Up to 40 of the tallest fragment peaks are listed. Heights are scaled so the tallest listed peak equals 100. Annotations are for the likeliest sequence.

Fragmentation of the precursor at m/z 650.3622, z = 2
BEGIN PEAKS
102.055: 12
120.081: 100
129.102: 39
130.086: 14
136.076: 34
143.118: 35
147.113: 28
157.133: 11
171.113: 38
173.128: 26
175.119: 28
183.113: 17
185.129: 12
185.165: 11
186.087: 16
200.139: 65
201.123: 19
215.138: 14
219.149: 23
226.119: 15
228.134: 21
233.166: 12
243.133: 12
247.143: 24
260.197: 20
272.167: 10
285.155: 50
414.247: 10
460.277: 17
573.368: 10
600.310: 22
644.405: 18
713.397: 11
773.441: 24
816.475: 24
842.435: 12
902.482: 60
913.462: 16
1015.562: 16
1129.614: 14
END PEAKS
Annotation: 902.482 -> y8; 285.155 -> b3; 129.102 -> y1-H2O; 171.113 -> b2; 143.118 -> a2; 147.113 -> y1; 773.441 -> y7; 260.197 -> y2; 644.405 -> y6; 460.277 -> y4; 1015.562 -> y9; 130.086 -> y1-NH3; 1129.614 -> y10; 102.055 -> imm. E; 573.368 -> y5
Assignment: VANIEEALAELK
Conf.: 0.99
Mods: none
Elemental formula: C57H98N14O20
Calculated mass: 1298.7082 Da
Error: +1.3 ppm
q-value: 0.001
Precursor neutral mass: 1298.710 Da

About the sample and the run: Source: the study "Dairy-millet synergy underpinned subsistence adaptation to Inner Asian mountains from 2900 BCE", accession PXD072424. Experimental condition: organism: Homo sapiens; material: dental calculus; extract: EDTA demineralization, FASP tryptic digest. For digestion, trypsin was used. Measured on Q Exactive HF.